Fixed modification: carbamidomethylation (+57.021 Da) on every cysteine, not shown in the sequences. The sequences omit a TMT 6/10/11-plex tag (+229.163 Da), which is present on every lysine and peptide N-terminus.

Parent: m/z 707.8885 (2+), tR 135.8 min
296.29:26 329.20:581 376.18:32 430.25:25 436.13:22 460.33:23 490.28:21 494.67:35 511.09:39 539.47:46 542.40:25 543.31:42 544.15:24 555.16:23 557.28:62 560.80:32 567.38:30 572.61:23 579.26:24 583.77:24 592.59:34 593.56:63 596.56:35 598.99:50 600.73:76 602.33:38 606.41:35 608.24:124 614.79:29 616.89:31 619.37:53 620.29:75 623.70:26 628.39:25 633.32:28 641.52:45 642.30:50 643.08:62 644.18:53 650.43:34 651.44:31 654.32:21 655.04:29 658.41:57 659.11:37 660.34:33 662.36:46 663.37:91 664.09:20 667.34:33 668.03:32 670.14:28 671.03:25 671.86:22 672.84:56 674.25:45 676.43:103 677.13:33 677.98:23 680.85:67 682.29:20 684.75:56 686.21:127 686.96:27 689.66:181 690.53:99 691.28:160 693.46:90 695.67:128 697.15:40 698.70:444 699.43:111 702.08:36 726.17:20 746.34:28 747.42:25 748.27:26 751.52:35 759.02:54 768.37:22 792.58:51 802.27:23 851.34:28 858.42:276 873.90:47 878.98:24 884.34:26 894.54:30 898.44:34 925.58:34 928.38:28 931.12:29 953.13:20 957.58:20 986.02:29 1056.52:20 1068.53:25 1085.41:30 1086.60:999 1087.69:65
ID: EAIVTDLDPGR, 0.95
Mods: only the fixed ones
Intensity explained: 40%
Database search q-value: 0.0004
Measured neutral mass: 1413.762 Da
Residues whose order the peaks leave open: T5-D6, L7-D8, P9-R11
Identified fragments: {"y3": 329.20, "b2": 430.25, "b3": 543.31, "y5": 557.28, "b4": 642.30, "y6-H2O": 654.32, "p-H2O^2": 698.70, "b6": 858.42, "y10": 1056.52, "b8-H2O": 1068.53, "b8": 1086.60, "b8 iso1": 1087.69}

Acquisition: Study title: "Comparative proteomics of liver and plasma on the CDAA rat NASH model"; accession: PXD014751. In terms of species, the sample is from Rattus norvegicus. Sample conditions: strain: Han Wistar (RjHan:WI); time: 12 weeks on diet; diet: CDAA and CSAA animals mixed in one TMT plex. Proteins were digested with trypsin. Fragment spectra were generated by CID and measured on Orbitrap Fusion Lumos. Fragment masses are of low resolution, good to about 0.5 m/z.